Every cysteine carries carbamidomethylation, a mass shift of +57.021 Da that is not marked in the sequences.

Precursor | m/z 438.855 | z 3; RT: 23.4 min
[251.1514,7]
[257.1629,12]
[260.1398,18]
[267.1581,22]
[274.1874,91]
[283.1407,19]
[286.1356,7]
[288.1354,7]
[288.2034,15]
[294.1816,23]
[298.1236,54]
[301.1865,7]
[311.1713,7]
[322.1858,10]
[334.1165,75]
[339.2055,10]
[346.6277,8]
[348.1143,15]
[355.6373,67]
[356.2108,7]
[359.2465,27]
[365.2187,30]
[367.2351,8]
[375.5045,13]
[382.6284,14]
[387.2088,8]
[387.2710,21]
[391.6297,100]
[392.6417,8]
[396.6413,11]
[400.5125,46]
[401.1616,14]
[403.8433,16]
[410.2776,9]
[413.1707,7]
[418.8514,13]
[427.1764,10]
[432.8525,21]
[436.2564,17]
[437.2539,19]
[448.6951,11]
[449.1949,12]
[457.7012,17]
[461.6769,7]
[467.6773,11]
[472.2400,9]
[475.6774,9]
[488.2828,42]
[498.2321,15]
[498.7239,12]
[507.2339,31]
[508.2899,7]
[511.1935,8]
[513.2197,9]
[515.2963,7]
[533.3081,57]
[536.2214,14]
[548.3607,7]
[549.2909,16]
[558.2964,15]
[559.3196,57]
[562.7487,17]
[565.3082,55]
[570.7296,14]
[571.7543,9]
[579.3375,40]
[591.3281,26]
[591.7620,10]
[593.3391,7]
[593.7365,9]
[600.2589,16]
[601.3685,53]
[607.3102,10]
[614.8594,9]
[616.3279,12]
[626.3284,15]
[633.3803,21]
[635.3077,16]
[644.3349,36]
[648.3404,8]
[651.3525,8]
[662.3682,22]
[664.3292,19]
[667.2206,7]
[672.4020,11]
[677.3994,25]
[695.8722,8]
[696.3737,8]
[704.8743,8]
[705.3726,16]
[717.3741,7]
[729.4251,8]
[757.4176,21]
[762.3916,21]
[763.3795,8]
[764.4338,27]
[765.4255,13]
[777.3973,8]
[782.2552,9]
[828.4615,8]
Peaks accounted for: y5 533.3081, y11(3+) 400.5125, y9(2+) 507.2339, y3 365.2187, y2 294.1816, y5(2+) 267.1581, precursor-H2O(3+) 432.8525, y8(2+) 457.7012, y10-H2O(2+) 562.7487, y4 436.2564, y11(2+) 600.2589, y9-H2O(2+) 498.2321, b4 401.1616, y9-NH3(2+) 498.7239, y8-H2O(2+) isotope 449.1949, y8-H2O(2+) 448.6951, y11-NH3(2+) 591.7620, y10(2+) 571.7543, b7 782.2552, y6 648.3404, y7-NH3(2+) 392.6417, b6 667.2206
Ranked matches:
1) DGEVLDDPAAFK with a calcium ion in place of two protons (+37.947 Da) (unlocalised), 90%
From protein: Myo-inositol-1-phosphate synthase (MXAN_0452, Q1DF51); Taxon: Myxococcus xanthus; Precursor neutral mass: 1313.543 Da

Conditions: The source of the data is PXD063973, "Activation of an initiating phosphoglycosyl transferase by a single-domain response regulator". Sampled organism(s): Myxococcus xanthus DK 1622. The sample: strain: DK1622 background; material: cells. The proteins underwent trypsin digestion. The mass spectrometer used was Orbitrap Exploris 480, with HCD as the fragmentation method.